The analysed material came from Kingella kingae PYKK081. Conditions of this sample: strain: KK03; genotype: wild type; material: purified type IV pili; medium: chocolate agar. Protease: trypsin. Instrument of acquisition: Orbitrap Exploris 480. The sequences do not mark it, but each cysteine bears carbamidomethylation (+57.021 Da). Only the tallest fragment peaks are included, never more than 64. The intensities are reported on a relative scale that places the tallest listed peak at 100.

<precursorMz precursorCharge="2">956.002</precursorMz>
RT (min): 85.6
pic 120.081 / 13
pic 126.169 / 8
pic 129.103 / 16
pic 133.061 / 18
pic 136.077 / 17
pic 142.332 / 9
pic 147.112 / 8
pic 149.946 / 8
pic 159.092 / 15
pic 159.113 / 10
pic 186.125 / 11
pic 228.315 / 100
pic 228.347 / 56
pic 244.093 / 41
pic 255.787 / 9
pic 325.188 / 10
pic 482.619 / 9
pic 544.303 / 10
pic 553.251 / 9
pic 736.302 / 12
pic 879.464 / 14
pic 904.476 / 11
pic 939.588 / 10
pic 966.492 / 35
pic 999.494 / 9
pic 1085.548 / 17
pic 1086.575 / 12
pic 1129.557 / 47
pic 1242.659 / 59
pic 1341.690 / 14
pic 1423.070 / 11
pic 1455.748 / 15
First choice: ASSPLNVLYSSQSGVFVR, fairly high
PTMs: none
Bond coverage: 4 of 17
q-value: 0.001
Protein's organism: Kingella kingae
Observed mass: 1909.989 Da
Order taken from the database: A1-L5, N6-L8, S11-R18
What each peak is:
120.081,F immonium
136.077,Y immonium
553.251,b(6)-NH3
879.464,y(8)
966.492,y(9)
1129.557,y(10)
1455.748,y(13)